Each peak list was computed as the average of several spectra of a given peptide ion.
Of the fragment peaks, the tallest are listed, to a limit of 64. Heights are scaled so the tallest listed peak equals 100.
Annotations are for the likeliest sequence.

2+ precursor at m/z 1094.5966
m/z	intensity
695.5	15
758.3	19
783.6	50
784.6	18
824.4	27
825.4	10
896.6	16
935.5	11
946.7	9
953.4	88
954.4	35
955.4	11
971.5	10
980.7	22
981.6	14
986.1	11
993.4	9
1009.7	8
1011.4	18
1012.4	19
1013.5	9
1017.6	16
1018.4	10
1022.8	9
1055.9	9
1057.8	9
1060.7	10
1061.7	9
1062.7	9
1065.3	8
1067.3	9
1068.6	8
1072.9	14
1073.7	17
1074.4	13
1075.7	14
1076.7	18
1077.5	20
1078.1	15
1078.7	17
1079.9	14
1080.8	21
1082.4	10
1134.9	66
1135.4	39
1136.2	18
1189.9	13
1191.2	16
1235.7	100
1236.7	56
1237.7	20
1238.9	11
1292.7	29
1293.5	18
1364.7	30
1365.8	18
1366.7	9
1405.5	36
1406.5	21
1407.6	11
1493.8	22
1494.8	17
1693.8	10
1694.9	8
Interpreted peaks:
mz,ion
783.6,y7
896.6,y8
1009.7,y9
1235.7,y11
1364.7,y12
1493.8,y13
1693.8,y15
980.7,y17 2+
695.5,b6
824.4,b7
953.4,b8
1292.7,b11
1405.5,b12
935.5,b8-H2O
784.6,y7 isotope
825.4,b7 isotope
954.4,b8 isotope
1236.7,y11 isotope
1293.5,b11 isotope
1365.8,y12 isotope
1406.5,b12 isotope
1494.8,y13 isotope
1694.9,y15 isotope
Peptide call: VEHESLEEPELLPVILSVR
Probability correct: 0.90
Elemental formula: C98H162N24O32
Matched intensity: 52%
Order not fixed by the main ion series: V1-E2, H3-E4, S5-L6, P9-E10, P13-R19

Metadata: The sample was sourced from Rattus norvegicus. Precursor fragmentation: CID. Fragments were measured at unit resolution, so match them within 0.5 m/z.